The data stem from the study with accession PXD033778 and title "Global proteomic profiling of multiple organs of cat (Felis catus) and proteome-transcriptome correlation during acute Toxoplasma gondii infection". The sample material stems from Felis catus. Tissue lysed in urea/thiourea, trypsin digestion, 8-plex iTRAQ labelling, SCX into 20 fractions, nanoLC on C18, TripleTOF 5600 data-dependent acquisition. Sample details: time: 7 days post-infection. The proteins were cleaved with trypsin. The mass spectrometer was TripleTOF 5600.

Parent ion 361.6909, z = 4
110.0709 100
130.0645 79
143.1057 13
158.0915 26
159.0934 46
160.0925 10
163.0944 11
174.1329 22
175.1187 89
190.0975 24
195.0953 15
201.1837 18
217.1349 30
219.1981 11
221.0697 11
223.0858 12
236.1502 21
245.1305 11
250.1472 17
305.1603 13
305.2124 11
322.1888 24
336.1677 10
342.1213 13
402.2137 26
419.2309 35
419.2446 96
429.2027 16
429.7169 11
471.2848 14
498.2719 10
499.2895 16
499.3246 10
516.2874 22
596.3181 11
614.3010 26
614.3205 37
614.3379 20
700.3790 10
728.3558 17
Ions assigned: immonium H 110.0709, y1-NH3+ 158.0915, immonium W 159.0934, y1+ 175.1187, PF-CO internal 217.1349, PF internal 245.1305, b2++ 250.1472, y2-NH3+ 305.1603, whole tag 305.2124, y2+ 322.1888, y3-NH3+ 402.2137, y3+ 419.2446, b2+ 499.2895, y4+ 516.2874, b3-H2O+ 596.3181, b3+ 614.3205
Peptide: (itraq8)-GHDWGAPPFR, probability 99%
PTMs: an iTRAQ 8-plex tag on the N-terminus
Elemental formula: C60[13C]7H94N19[15N]O16
Mass error: -1.2 ppm
Share of listed intensity explained: 57%
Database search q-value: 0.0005
From protein: Sushi domain containing 2 (SUSD2, A0ABI7ZJR8)
Location: 390-399
Species: Felis catus
Residues the ladder does not order: G1-H2, W4-A6